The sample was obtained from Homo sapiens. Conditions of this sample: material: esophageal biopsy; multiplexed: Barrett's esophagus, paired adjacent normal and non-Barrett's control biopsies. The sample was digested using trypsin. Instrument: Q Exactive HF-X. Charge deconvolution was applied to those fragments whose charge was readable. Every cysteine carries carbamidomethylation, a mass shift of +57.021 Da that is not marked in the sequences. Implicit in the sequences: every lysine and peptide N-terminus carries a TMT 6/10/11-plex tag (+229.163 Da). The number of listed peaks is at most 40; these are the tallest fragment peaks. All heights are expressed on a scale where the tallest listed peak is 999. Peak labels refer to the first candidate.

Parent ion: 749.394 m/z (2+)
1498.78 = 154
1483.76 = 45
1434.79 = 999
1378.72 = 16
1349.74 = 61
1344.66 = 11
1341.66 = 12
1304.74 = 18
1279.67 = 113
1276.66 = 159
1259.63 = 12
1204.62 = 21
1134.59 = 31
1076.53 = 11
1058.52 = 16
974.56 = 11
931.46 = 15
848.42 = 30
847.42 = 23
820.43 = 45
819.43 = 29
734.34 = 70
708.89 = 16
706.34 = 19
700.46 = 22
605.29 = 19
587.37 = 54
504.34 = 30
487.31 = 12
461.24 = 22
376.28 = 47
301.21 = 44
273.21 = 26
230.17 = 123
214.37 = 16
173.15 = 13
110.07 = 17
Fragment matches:
tag ion	230.17
b5	734.34
y3-CH4SO	587.37
y1	376.28
b1	301.21
y2	504.34
a6	819.43
a1	273.21
b6	847.42
b2	461.24
y4-CH4SO	700.46
a5	706.34
b4	605.29
b8-CH4SO	1058.52
y2-NH3	487.31
Candidate peptides:
- ACGSEIM(+15.99)QK, 90%
PTMs: oxidation on M7; Calculated monoisotopic mass: 1496.7733 Da; Backbone bonds with an ion: 7 of 8; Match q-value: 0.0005; From protein: Desmoplakin (DSP, P15924); Measured neutral mass: 1496.773 Da; Residues the ladder does not order: G3-S4